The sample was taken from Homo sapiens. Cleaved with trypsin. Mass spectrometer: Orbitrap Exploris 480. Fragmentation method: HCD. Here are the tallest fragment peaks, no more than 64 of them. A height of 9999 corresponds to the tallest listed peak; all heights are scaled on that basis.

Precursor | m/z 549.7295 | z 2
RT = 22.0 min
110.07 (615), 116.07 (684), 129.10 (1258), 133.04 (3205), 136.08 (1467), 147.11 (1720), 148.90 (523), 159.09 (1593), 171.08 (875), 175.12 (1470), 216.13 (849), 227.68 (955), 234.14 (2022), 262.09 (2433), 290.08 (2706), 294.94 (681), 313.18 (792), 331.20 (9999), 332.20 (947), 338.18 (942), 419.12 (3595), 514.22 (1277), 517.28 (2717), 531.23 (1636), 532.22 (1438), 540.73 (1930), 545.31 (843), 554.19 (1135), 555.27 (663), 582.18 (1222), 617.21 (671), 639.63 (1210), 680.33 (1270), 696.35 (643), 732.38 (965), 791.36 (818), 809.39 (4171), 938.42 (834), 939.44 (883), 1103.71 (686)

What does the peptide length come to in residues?
Length: 8 residues.

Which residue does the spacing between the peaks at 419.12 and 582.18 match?
Subtraction gives 163.06, which matches the residue mass of tyrosine (Y) (163.06).

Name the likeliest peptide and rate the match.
{"C[+57.0215]EEYWPSK": "almost certain, 99%"}

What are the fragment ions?
147.11 is y1, 234.14 is y2, 331.20 is y3, 517.28 is y4, 680.33 is y5, 809.39 is y6, 938.42 is y7, 290.08 is b2, 419.12 is b3, 582.18 is b4, 129.10 is y1-18, 216.13 is y2-18, 313.18 is y3-18, 791.36 is y6-18, 133.04 is a1, 262.09 is a2, 554.19 is a4, 540.73 is prec-18(2+), 136.08 is imm(Y), 159.09 is imm(W)

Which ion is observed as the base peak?
mz=331.20; ion=y3; description=the last 3 residues (PSK), charge 1+

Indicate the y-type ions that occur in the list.
y1, y2, y3, y4, y5, y6 and y7.

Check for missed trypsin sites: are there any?
No missed sites.